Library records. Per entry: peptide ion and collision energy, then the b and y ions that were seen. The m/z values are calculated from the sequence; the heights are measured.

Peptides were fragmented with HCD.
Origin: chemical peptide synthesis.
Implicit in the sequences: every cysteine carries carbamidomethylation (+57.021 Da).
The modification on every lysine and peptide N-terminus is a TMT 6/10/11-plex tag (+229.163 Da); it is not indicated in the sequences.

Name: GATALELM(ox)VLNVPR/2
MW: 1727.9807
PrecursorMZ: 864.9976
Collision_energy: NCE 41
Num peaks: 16
175.119 22 y1
272.172 42 y2
287.192 27 b1
358.229 30 b2
371.240 10 y3
459.276 35 b3
485.283 13 y4
530.314 60 b4
598.367 10 y5
643.398 52 b5
697.436 16 y6
772.440 100 b6
885.524 35 b7
957.555 1 y8
1032.560 6 b8
1131.628 1 b9

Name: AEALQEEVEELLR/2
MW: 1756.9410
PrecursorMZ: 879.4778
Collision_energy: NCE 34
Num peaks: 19
175.119 100 y1
288.203 11 y2
301.207 67 b1
401.287 44 y3
430.250 100 b2
501.287 67 b3
530.330 56 y4
614.371 56 b4
742.430 33 b5
758.441 22 y6
871.472 67 b6
887.483 22 y7
1000.515 33 b7
1016.526 11 y8
1099.583 11 b8
1144.584 11 y9
1228.626 11 b9
1257.668 11 y10
1328.706 11 y11

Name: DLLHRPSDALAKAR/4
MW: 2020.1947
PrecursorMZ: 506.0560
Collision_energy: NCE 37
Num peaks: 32
175.119 42 y1
246.156 3 y2
337.729 3 y4++
345.197 25 b1
354.716 5 b4++
386.566 5 y9+++
388.551 6 b8+++
394.271 2 y5++
429.790 90 y6++
432.766 25 b5++
438.600 5 y10+++
458.281 19 b2
473.603 1 b11+++
484.286 7 y11+++
487.303 6 y7++
521.981 3 y12+++
524.809 1 b7++
530.819 8 y8++
559.676 36 y13+++
571.365 36 b3
579.346 100 y9++
582.322 79 b8++
592.689 26 b12+++
616.368 30 b13+++
617.841 26 b9++
674.383 10 b10++
708.424 10 b4
709.901 3 b11++
725.926 2 y11++
858.572 1 y6
1060.631 2 y8
1157.684 1 y9